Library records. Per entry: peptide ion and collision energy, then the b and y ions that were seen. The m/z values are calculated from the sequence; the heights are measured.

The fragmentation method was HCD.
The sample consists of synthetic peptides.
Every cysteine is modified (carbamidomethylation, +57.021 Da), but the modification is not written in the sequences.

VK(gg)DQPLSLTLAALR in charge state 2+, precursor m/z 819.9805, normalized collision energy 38
{175.12, 12%} (y(1))
{288.20, 4%} (y(2))
{342.21, 8%} (b(2))
{359.24, 4%} (y(3))
{430.28, 6%} (y(4))
{457.24, 7%} (b(3))
{543.36, 5%} (y(5))
{585.30, 3%} (b(4))
{644.41, 12%} (y(6))
{757.49, 9%} (y(7))
{844.53, 23%} (y(8))
{957.61, 11%} (y(9))
{1054.66, 100%} (y(10))
{1182.72, 22%} (y(11))
{1280.72, 4%} (b(11))
{1297.75, 43%} (y(12))

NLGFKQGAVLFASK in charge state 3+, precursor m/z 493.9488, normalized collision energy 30
{147.11, 11%} (y(1))
{226.63, 2%} (y(4)^2)
{228.13, 5%} (b(2))
{234.14, 34%} (y(2))
{280.66, 5%} (b(5)^2)
{283.17, 7%} (y(5)^2)
{305.18, 41%} (y(3))
{332.71, 4%} (y(6)^2)
{344.69, 3%} (b(6)^2)
{373.20, 3%} (b(7)^2)
{408.72, 6%} (b(8)^2)
{452.25, 86%} (y(4))
{458.26, 2%} (b(9)^2)
{524.81, 2%} (y(10)^2)
{560.32, 12%} (b(5))
{565.33, 100%} (y(5))
{626.86, 3%} (y(12)^2)
{664.40, 59%} (y(6))
{683.40, 5%} (y(13)^2)
{688.38, 9%} (b(6))
{735.44, 12%} (y(7))
{745.40, 9%} (b(7))
{792.46, 36%} (y(8))
{816.44, 28%} (b(8))
{915.50, 13%} (b(9))
{920.52, 8%} (y(9))
{1028.59, 1%} (b(10))

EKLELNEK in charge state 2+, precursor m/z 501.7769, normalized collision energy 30
{147.11, 78%} (y(1))
{258.14, 17%} (b(2))
{276.16, 10%} (y(2))
{371.23, 14%} (b(3))
{390.20, 17%} (y(3))
{437.26, 26%} (y(7)^2)
{503.28, 38%} (y(4))
{632.33, 66%} (y(5))
{727.40, 4%} (b(6))
{745.41, 100%} (y(6))
{856.44, 8%} (b(7))
{873.50, 6%} (y(7))

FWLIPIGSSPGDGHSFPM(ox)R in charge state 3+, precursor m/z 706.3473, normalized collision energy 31
{175.12, 5%} (y(1))
{334.15, 100%} (b(2))
{419.21, 11%} (y(3))
{447.24, 48%} (b(3))
{558.75, 10%} (y(10)^2)
{560.32, 3%} (b(4))
{566.28, 5%} (y(4))
{602.26, 4%} (y(11)^2)
{653.31, 4%} (y(5))
{674.29, 13%} (y(13)^2)
{730.83, 3%} (y(14)^2)
{779.36, 54%} (y(15)^2)
{790.37, 2%} (y(6))
{835.90, 5%} (y(16)^2)
{847.39, 7%} (y(7))
{1116.49, 17%} (y(10))
{1203.52, 3%} (y(11))
{1290.55, 2%} (y(12))
{1347.57, 8%} (y(13))

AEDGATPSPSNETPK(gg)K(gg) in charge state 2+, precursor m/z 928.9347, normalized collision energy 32
{201.09, 7%} (b(2))
{261.16, 14%} (y(1))
{316.11, 5%} (b(3))
{373.14, 5%} (b(4))
{444.17, 8%} (b(5))
{503.29, 10%} (y(2))
{545.22, 12%} (b(6))
{564.79, 5%} (y(8)^2)
{600.35, 100%} (y(3))
{656.83, 5%} (y(10)^2)
{701.39, 14%} (y(4))
{707.35, 3%} (y(11)^2)
{830.44, 3%} (y(5))
{1128.56, 28%} (y(8))
{1215.60, 8%} (y(9))
{1312.65, 58%} (y(10))
{1413.70, 8%} (y(11))

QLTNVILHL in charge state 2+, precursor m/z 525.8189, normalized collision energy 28
{132.10, 8%} (y(1))
{242.15, 29%} (b(2))
{269.16, 100%} (y(2))
{343.20, 7%} (b(3))
{354.72, 2%} (y(6)^2)
{382.24, 67%} (y(3))
{405.25, 11%} (y(7)^2)
{457.24, 1%} (b(4))
{460.27, 16%} (b(8)^2)
{495.33, 89%} (y(4))
{556.31, 3%} (b(5))
{594.40, 40%} (y(5))
{669.39, 2%} (b(6))
{708.44, 39%} (y(6))
{782.48, 1%} (b(7))
{809.49, 85%} (y(7))
{922.57, 9%} (y(8))

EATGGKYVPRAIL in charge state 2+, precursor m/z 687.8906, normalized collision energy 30
{132.10, 3%} (y(1))
{201.09, 18%} (b(2))
{245.19, 3%} (y(2))
{302.13, 5%} (b(3))
{359.16, 3%} (b(4))
{416.18, 7%} (b(5))
{472.32, 4%} (y(4))
{480.31, 8%} (y(8)^2)
{508.82, 9%} (y(9)^2)
{530.28, 9%} (b(10)^2)
{537.33, 33%} (y(10)^2)
{544.27, 9%} (b(6))
{565.80, 12%} (b(11)^2)
{569.38, 100%} (y(5))
{587.85, 85%} (y(11)^2)
{622.34, 38%} (b(12)^2)
{623.37, 35%} (y(12)^2)
{668.45, 48%} (y(6))
{707.34, 16%} (b(7))
{806.40, 18%} (b(8))
{831.51, 92%} (y(7))
{959.60, 14%} (y(8))
{1016.63, 16%} (y(9))
{1073.65, 22%} (y(10))
{1174.69, 11%} (y(11))

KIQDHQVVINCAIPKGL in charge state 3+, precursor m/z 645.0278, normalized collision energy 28
{132.10, 5%} (y(1))
{189.12, 3%} (y(2))
{242.19, 8%} (b(2))
{317.22, 8%} (y(3))
{375.70, 46%} (b(6)^2)
{414.27, 100%} (y(4))
{425.23, 59%} (b(7)^2)
{436.74, 5%} (y(8)^2)
{474.77, 62%} (b(8)^2)
{527.36, 11%} (y(5))
{531.31, 16%} (b(9)^2)
{588.33, 16%} (b(10)^2)
{598.39, 14%} (y(6))
{622.33, 8%} (b(5))
{668.35, 16%} (b(11)^2)
{703.86, 27%} (b(12)^2)
{750.39, 8%} (b(6))
{758.42, 11%} (y(7))
{760.41, 22%} (b(13)^2)
{849.46, 14%} (b(7))
{872.47, 24%} (y(8))
{948.53, 14%} (b(8))
{985.55, 19%} (y(9))
{1061.61, 5%} (b(9))
{1084.62, 11%} (y(10))

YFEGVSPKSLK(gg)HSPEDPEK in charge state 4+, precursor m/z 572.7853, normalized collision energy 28
{147.11, 16%} (y(1))
{276.16, 5%} (y(2))
{311.14, 28%} (b(2))
{357.67, 2%} (y(6)^2)
{373.21, 76%} (y(3))
{440.18, 4%} (b(3))
{469.71, 6%} (y(8)^2)
{488.24, 4%} (y(4))
{498.25, 40%} (b(9)^2)
{535.95, 3%} (y(13)^3)
{564.96, 7%} (y(14)^3)
{590.78, 4%} (y(9)^2)
{616.99, 28%} (y(16)^3)
{647.33, 3%} (y(10)^2)
{660.00, 100%} (y(17)^3)
{709.02, 54%} (y(18)^3)
{714.33, 24%} (y(6))
{744.39, 3%} (b(12)^2)
{801.36, 13%} (y(7))
{803.42, 46%} (y(13)^2)
{846.93, 14%} (y(14)^2)
{924.98, 15%} (y(16)^2)
{938.42, 5%} (y(8))